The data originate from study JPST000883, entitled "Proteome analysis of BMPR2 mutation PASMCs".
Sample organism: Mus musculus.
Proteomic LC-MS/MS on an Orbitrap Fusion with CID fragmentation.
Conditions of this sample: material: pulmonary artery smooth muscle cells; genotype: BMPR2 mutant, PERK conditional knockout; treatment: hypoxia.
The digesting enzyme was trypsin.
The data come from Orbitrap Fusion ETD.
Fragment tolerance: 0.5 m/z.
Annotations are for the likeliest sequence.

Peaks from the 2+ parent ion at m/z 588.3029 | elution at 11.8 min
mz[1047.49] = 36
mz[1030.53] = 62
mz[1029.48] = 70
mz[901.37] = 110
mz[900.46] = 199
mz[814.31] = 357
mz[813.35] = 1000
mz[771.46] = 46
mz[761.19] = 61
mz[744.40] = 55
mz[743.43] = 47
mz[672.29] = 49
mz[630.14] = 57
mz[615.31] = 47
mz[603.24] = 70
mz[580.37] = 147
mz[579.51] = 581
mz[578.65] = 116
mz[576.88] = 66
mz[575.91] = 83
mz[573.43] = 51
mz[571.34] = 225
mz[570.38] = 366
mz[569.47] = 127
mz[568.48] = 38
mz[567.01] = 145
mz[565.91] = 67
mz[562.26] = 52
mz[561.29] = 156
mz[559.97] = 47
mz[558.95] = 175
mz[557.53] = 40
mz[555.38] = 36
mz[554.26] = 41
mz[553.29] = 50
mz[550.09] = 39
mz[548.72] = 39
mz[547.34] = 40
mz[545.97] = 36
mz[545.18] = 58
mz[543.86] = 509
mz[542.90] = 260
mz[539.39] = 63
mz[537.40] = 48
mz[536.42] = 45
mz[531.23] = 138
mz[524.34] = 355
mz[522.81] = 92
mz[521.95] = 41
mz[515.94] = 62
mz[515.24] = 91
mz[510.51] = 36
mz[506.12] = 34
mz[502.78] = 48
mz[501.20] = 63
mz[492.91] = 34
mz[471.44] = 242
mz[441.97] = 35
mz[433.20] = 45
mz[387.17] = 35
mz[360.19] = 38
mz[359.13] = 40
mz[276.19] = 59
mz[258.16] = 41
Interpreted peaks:
603.24,y5
813.35,y7 +PI
471.44,y8²⁺ +K
573.43,b5
744.40,b7 +GN
579.51,parent-H2O²⁺
814.31,y7 M+1
Leading candidate: AYKPIGNC[Carbamidomethyl]PR
P(correct): 0.99
Modifications: carbamidomethylation on C8 | Chemical formula: C51H82N16O14S | Theoretical neutral mass: 1174.5917 Da | Intensity explained: 31% | Organism: Mus musculus | Measured neutral mass: 1174.591 Da | Stretches of unproven order: A1-Y2, P4-I5, G6-N7, C8-R10